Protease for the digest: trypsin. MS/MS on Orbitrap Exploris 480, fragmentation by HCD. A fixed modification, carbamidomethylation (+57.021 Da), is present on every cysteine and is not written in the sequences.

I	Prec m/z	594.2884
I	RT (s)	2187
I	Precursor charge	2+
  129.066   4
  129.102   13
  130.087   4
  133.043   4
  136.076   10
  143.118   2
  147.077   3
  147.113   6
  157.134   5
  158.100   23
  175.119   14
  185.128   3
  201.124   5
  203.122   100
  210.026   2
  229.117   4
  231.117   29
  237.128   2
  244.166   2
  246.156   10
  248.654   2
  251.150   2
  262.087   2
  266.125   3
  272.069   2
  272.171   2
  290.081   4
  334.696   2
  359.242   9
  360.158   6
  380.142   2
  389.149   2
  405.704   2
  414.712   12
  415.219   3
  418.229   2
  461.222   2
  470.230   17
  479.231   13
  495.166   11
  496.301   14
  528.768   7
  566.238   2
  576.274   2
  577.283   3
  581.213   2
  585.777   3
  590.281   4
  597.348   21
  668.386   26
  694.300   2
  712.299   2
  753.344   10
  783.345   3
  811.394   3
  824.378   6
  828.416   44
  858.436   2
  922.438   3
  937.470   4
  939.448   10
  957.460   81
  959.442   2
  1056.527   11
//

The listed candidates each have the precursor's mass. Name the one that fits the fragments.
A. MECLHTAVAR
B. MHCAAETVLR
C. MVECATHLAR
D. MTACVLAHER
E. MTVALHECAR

C fits best. Matching b and y ions: 4 for A, 3 for B, 15 for C, 3 for D and 4 for E.

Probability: 0.99
What each peak is: [(175.119, "y1 +R"), (246.156, "y2 +A"), (359.242, "y3 +L"), (496.301, "y4 +H"), (597.348, "y5 +T"), (668.386, "y6 +A"), (334.696, "y6²⁺"), (828.416, "y7 +C"), (414.712, "y7²⁺"), (957.460, "y8 +E"), (479.231, "y8²⁺"), (1056.527, "y9 +V"), (528.768, "y9²⁺"), (231.117, "b2 +MV"), (360.158, "b3 +E"), (811.394, "y7-NH3"), (405.704, "y7-H2O²⁺"), (939.448, "y8-H2O"), (470.230, "y8-H2O²⁺"), (203.122, "a2"), (585.777, "prec-NH3²⁺"), (157.134, "int LA-CO"), (185.128, "int LA"), (201.124, "int VE-CO"), (229.117, "int VE"), (251.150, "int HL"), (262.087, "int EC-CO"), (272.069, "int EC-H2O"), (290.081, "int EC"), (389.149, "int VEC"), (133.043, "immonium C(cam)")]